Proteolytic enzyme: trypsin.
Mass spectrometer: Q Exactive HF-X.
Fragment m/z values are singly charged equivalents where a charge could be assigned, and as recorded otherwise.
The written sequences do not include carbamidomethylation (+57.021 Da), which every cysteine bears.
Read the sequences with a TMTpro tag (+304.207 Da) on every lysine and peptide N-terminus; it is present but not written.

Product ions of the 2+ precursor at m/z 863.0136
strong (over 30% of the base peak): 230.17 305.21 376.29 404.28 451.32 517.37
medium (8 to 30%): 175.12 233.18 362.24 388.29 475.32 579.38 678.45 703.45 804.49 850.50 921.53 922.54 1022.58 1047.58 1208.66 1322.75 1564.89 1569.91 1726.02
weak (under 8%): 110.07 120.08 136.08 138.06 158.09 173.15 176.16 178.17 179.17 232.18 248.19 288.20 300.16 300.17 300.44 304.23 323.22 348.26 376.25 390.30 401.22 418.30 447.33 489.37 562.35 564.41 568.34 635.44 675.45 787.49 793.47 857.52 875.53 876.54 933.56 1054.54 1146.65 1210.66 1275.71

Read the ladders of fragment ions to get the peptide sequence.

For the precursor at m/z 863.0136 in charge state 2+, the neutral mass is 1724.013 Da.

y ladder, starting at 19.018 for water plus a proton, read from the C-terminus:
y1 451.32: +432.30 = K(+304.21)
y2 579.38: +128.06 = Q
y3 678.45: +99.07 = V
y4 793.47: +115.02 = D
y5 850.50: +57.03 = G
y6 921.53: +71.03 = A
y7 1022.58: +101.05 = T
y8 1208.66: +186.08 = W
Intact peptide (MH+) less the final y ion: 516.36 = tentatively L/I + V, after taking off the terminal +304.21, order unknown

b series from the N-terminal end, starting value H+ (1.007):
b1 404.28: +403.27 = V with the terminal +304.21
b2 517.37: +113.09 = L/I
b3 703.45: +186.08 = W
b4 804.49: +101.04 = T
b5 875.53: +71.04 = A
b7 1047.58: +172.05 = tentatively D + G, order unknown
b8 1146.65: +99.07 = V
Final b -> MH+ less water: 560.36 = tentatively K(+304.21) + Q, order unknown

The sequence assigned to this spectrum is VIWTAGDVQK, and its computed mass is 1724.012 Da. The ladders do not distinguish L from I.

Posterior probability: 99%
Interpreted peaks: 300.17 = internal-IW, 305.21 = whole tag, 376.29 = a1, 401.22 = internal-IWT, 404.28 = b1, 451.32 = y1, 489.37 = a2, 517.37 = b2, 562.35 = y2-NH3, 579.38 = y2, 675.45 = a3, 678.45 = y3, 703.45 = b3, 793.47 = y4, 804.49 = b4, 850.50 = y5, 857.52 = b5-H2O, 875.53 = b5, 921.53 = y6, 922.54 = y6 13C, 1022.58 = y7, 1047.58 = b7, 1146.65 = b8, 1208.66 = y8